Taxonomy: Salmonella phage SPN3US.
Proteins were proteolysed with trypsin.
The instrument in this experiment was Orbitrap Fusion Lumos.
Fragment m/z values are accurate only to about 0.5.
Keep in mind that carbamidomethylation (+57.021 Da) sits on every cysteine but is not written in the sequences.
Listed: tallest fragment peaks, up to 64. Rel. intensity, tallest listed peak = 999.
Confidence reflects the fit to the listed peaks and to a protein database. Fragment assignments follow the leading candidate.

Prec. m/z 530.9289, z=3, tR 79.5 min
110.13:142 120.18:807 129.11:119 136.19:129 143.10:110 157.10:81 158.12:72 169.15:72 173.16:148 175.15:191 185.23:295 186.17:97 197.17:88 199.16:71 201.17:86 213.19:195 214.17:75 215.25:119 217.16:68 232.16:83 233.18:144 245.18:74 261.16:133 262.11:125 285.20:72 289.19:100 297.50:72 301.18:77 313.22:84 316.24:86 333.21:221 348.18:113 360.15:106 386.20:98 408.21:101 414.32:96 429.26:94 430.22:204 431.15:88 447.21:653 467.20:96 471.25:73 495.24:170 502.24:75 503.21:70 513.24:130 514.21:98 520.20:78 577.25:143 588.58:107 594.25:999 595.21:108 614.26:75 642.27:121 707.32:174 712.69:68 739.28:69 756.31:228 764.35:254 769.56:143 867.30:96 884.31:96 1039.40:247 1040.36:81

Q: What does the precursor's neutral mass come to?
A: The expression (m/z − 1.00728) × 3 evaluates to 1589.765 Da.

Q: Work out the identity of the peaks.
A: {"y1": 175.15, "y2": 232.16, "y3": 333.21, "y4": 447.21, "y5": 594.25, "y6": 707.32, "y7": 764.35, "b3": 348.18, "b4": 495.24, "b5": 642.27, "b6": 756.31, "b7²⁺": 414.32, "b8": 884.31, "y4-NH3": 430.22, "y5-NH3": 577.25, "b6-NH3": 739.28, "a2 or y1-H2O": 157.10, "F immonium": 120.18, "Y immonium": 136.19, "y5 M+1": 595.21}

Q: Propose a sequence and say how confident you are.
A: SPYFFNAGLFNTGR
Match probability: 0.99